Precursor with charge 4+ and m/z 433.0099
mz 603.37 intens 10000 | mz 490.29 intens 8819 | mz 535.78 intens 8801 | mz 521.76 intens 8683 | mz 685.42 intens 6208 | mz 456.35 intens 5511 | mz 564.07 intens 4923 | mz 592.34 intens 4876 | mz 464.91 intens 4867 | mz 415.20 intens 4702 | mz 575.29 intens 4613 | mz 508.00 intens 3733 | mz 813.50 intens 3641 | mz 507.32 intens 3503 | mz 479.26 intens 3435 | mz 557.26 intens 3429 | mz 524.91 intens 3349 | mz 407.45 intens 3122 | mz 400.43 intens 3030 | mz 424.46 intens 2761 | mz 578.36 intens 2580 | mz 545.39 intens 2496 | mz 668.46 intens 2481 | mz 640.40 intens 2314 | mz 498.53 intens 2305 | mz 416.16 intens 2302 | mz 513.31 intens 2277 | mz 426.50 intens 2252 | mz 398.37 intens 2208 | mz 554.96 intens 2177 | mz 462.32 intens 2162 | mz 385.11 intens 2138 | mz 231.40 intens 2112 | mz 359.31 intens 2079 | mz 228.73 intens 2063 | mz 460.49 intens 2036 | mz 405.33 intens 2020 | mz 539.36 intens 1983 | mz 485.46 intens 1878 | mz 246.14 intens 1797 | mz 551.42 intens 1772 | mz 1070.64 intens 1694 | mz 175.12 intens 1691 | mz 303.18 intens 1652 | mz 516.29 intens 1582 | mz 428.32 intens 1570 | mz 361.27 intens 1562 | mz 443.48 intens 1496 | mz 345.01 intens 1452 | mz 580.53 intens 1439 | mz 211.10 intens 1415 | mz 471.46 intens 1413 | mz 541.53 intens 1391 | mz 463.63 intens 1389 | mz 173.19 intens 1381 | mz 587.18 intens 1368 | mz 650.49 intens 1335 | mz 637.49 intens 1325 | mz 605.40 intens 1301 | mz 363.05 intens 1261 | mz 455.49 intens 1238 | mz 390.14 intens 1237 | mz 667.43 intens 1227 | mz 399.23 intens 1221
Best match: M(ox)RSVLISLKQTPLAR
Confidence in the match: 99%
Formula: C75H137N23O21S; Calculated mass: 1728.0080 Da; Mass error: +1.4 ppm; Matched intensity: 36%; Backbone bonds with an ion: 10 of 14; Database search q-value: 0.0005; Protein: Clathrin light chain (CLTB, A0A6J0TED3); Protein's organism: Pogona vitticeps; Observed mass: 1728.010 Da; Order taken from the database: M1-V4, S7-L8
Ion assignments: b5 = 603.37, b4 = 490.29, y6 = 685.42, y4 = 456.35, y10++ = 564.07, y7 = 813.50, y9++ = 507.32, y5 = 557.26, y7++ = 407.45, a4 = 462.32, y3 = 359.31, y4++ = 228.73, y5-H2O = 539.36, y2 = 246.14, y1 = 175.12, b10++ = 587.18, b11++ = 637.49, y6-H2O = 667.43

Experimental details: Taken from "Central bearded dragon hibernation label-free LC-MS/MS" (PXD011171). The specimen is from Pogona vitticeps. Proteins were cut into peptides with trypsin. The spectra were recorded on Orbitrap Fusion Lumos. Expect fragment mass errors of up to 0.5 m/z.